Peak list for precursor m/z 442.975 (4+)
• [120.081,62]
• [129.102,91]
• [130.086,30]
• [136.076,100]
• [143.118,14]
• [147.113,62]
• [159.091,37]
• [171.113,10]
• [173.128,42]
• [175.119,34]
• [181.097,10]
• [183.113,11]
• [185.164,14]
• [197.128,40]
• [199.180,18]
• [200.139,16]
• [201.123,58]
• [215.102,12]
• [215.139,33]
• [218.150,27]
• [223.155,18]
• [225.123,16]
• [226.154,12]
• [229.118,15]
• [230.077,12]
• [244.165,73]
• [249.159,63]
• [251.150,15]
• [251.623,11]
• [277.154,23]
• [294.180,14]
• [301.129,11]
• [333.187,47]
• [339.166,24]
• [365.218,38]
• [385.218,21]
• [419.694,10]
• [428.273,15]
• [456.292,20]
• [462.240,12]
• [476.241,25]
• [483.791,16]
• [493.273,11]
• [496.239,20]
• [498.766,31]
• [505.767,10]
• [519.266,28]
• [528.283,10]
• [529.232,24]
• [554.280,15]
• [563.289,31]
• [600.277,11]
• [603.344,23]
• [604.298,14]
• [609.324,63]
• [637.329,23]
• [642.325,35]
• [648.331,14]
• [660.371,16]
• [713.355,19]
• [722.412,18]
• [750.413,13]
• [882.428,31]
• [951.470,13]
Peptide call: LTHYHEGLPTTWGTR (strong)
Monoisotopic mass: 1767.8693 Da
Explained intensity: 22%
Bond coverage: 6 of 14
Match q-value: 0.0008
Protein: Multifunctional procollagen lysine hydroxylase and glycosyltransferase LH3 (PLOD3, O60568)
Location: 715-729
Neutral mass: 1767.871 Da
Order taken from the database: L1-T2, H3-G7, P9-T11, G13-T14
Peak identities:
* 175.12 = y(1)
* 333.19 = y(3)
* 519.27 = y(4)
* 215.14 = b(2)
* 419.69 = b(7)^2
* 951.47 = b(8)
* 476.24 = b(8)^2
* 251.62 = y(4)-17^2
* 197.13 = b(2)-18
* 136.08 = imm Y
* 159.09 = imm W

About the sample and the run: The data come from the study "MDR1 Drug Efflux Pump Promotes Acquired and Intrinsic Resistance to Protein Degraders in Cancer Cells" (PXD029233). Source organism: Homo sapiens. Sample conditions: strain: SUM159; material: cancer cells; resistance: MZ1-resistant; extract: total proteome. Digestion: trypsin. Fragmentation | HCD.